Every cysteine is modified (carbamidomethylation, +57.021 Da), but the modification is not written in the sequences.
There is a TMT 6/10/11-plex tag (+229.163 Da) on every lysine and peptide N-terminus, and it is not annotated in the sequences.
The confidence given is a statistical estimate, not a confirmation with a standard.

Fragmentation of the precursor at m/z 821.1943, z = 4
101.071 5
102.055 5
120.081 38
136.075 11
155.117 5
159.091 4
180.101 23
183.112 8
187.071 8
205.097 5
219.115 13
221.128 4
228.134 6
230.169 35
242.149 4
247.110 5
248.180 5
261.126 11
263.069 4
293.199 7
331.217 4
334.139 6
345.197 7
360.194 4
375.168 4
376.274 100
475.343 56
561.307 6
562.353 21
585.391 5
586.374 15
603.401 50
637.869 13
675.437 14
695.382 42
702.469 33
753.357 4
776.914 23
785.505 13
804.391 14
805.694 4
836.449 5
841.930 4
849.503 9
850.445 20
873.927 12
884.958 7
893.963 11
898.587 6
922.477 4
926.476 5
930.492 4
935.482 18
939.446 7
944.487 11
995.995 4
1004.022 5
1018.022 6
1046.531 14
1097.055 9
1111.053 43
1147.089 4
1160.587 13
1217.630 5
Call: TTEQDLKDYFSTFGEVLM[+15.9949]VQVK, probability 0.99
Formula: C140[13C]12H240N29[15N]3O45S
Calculated monoisotopic mass: 3280.7510 Da
Matched intensity: 81%
Backbone bonds with an ion: 18 of 21
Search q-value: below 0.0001
Protein: TAR DNA-binding protein 43 (Tardbp, Q921F2)
Protein's organism: Mus musculus
Peak identities:
101.071 5 imm Q
102.055 5 imm E
120.081 38 imm F
136.075 11 imm Y
155.117 5 ?
159.091 4 ?
180.101 23 ?
183.112 8 ?
187.071 8 GE internal
205.097 5 FG internal
219.115 13 M[+15.9949]V-CO internal
221.128 4 ?
228.134 6 VQ internal
230.169 35 tag ion
242.149 4 ?
247.110 5 M[+15.9949]V internal
248.180 5 ?
261.126 11 LM[+15.9949] internal
263.069 4 ?
293.199 7 ?
331.217 4 b1
334.139 6 FGE internal
345.197 7 ?
360.194 4 VLM[+15.9949] internal
375.168 4 M[+15.9949]VQ internal
376.274 100 y1
475.343 56 y2
561.307 6 b3
562.353 21 ?
585.391 5 y3-H2O
586.374 15 y3-NH3
603.401 50 y3
637.869 13 b7++
675.437 14 ?
695.382 42 b8++
702.469 33 y4
753.357 4 ?
776.914 23 b9++
785.505 13 y5-CH4SO
804.391 14 b5
805.694 4 ?
836.449 5 ?
841.930 4 b10-NH3++
849.503 9 y5
850.445 20 b10++
873.927 12 ?
884.958 7 b11-H2O++
893.963 11 b11++
898.587 6 y6-CH4SO
922.477 4 ?
926.476 5 ?
930.492 4 ?
935.482 18 b12-H2O++
939.446 7 ?
944.487 11 b12++
995.995 4 y15-NH3++
1004.022 5 ?
1018.022 6 b13++
1046.531 14 b14++
1097.055 9 ?
1111.053 43 b15++
1147.089 4 ?
1160.587 13 b16++
1217.630 5 ?

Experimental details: Taxonomy: Mus musculus. enzyme=trypsin. For these measurements the instrument was Q Exactive Plus and fragmentation was done by HCD.